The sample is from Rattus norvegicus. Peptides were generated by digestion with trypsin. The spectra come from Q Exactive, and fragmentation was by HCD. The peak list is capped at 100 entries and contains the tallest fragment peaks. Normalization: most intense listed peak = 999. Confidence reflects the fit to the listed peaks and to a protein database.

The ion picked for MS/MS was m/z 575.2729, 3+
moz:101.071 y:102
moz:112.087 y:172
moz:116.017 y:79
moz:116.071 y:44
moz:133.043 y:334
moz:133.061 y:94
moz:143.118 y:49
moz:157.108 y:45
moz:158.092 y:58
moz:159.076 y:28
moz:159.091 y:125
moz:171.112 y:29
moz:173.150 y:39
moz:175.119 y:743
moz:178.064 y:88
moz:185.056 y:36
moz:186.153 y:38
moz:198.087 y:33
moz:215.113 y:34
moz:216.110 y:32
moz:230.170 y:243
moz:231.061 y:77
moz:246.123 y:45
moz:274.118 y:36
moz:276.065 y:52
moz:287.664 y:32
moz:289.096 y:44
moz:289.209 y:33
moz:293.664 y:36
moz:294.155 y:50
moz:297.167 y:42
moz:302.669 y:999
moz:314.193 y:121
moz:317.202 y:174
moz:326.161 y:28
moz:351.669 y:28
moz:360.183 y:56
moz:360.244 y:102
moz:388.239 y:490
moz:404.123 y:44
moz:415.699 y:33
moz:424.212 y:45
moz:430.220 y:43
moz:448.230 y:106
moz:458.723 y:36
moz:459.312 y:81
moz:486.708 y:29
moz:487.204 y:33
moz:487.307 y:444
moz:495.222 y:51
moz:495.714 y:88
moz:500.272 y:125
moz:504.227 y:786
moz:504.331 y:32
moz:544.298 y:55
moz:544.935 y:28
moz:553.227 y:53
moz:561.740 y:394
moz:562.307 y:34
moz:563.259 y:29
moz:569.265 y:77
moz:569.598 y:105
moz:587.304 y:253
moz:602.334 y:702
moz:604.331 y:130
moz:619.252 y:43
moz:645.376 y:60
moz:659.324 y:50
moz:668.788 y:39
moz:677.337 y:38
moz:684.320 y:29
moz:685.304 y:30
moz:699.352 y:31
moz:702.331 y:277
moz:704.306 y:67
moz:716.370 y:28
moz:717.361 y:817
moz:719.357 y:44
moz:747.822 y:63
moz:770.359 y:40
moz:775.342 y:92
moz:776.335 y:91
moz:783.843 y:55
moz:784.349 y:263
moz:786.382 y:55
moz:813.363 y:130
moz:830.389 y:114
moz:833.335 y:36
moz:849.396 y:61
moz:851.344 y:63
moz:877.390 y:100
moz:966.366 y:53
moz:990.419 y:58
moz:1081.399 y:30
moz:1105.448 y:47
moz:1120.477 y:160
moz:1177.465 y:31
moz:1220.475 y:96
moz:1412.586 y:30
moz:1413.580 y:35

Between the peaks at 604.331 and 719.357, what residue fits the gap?
Subtraction gives 115.026, which matches the residue mass of aspartate (D) (115.027).

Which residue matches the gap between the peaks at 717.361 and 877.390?
The two peaks differ by 160.029; this matches cysteine (C) with carbamidomethylation, residue mass 160.031.

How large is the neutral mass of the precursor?
Mass (neutral) 1722.797 Da, computed as (m/z − 1.00728) × 3.

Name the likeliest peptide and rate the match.
[TMT6plex]-SAVDDC[Carbamidomethyl]QDSWRR (prob. 0.99)

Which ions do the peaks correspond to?
Imm-Q at 101.071, Imm-R-NH3 at 112.087, Imm-C(cam) at 133.043, int. AV-CO at 143.118, y1-H2O at 157.108, y1-NH3 at 158.092, Imm-W at 159.091, int. AV at 171.112, y1 at 175.119, intact tag at 230.170, int. DD at 231.061, int. SW-CO at 246.123, int. SW at 274.118, int. DC[Carbamidomethyl] at 276.065, int. C[Carbamidomethyl]Q at 289.096, a1 at 289.209, y4-H2O++ at 293.664, y4-NH3++ at 294.155, y4++ at 302.669, y2-NH3 at 314.193, b1 at 317.202, y5-NH3++ at 351.669, y5++ at 360.183, a2 at 360.244, b2 at 388.239, int. DC[Carbamidomethyl]Q at 404.123, y6-NH3++ at 415.699, y6++ at 424.212, int. SWR at 430.220, a3 at 459.312, b3 at 487.307, y7-H2O++ at 495.222, y7-NH3++ at 495.714, y3-NH3 at 500.272, y7++ at 504.227, y8-NH3++ at 553.227, y8++ at 561.740, precursor-H2O+++ at 569.265, precursor-NH3+++ at 569.598, y4-NH3 at 587.304, b4 at 602.334, y4 at 604.331, y9++ at 619.252, y10++ at 668.788, b5-H2O at 699.352, y5-NH3 at 702.331, y11++ at 704.306, b5 at 717.361, y5 at 719.357, b11++ at 775.342, y6-NH3 at 830.389, a6 at 849.396, b6 at 877.390, y7-NH3 at 990.419, y8-NH3 at 1105.448, b8 at 1120.477, y9-NH3 at 1220.475